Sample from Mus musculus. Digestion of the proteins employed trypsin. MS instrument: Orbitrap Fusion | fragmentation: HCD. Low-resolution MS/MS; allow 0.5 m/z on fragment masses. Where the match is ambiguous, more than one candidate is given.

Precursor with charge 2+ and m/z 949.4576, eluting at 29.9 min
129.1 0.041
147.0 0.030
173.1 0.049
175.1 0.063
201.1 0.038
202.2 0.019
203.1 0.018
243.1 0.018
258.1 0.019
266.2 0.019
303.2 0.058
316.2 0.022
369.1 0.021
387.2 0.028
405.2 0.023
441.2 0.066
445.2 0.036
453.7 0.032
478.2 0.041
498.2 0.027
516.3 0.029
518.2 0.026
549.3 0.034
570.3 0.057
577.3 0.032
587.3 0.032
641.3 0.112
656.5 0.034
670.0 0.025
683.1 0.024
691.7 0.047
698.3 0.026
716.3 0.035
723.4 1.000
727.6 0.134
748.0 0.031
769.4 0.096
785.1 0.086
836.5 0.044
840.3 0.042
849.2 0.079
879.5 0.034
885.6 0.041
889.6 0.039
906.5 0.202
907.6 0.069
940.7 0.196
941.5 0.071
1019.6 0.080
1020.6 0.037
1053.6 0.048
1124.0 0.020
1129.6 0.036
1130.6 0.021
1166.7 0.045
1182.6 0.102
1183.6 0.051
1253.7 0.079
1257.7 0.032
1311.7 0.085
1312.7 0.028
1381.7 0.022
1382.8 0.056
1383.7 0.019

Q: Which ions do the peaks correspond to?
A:
173.1 a2
175.1 y1
201.1 b2
441.2 y3
445.2 b4
498.2 b5-H2O
516.3 b5
570.3 y4
587.3 b6
641.3 y5
698.3 b7-H2O
716.3 b7
727.6 y12++
769.4 y6
785.1 y13++
879.5 b8
906.5 y7
907.6 y7 isotope
940.7 p-H2O++
1019.6 y8
1020.6 y8 isotope
1129.6 b10
1130.6 b10 isotope
1182.6 y9
1183.6 y9 isotope
1257.7 b11
1311.7 y10
1312.7 y10 isotope
1382.8 y11
1383.7 y11 isotope

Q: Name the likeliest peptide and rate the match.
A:
* SLEDAAEYIHKAEHER - near certain

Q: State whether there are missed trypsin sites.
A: The enzyme failed to cut after K11, giving a count of 1.

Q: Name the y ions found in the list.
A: y1, y3, y4, y5, y6, y7, y8, y9, y10, y11, y12 and y13.

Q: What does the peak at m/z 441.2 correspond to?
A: That's y3 at m/z 441.2, in other words the last 3 residues (HER), charge 1+.

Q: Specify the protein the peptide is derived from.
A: Ankycorbin (Rai14, Q9EP71), residues 667 to 682.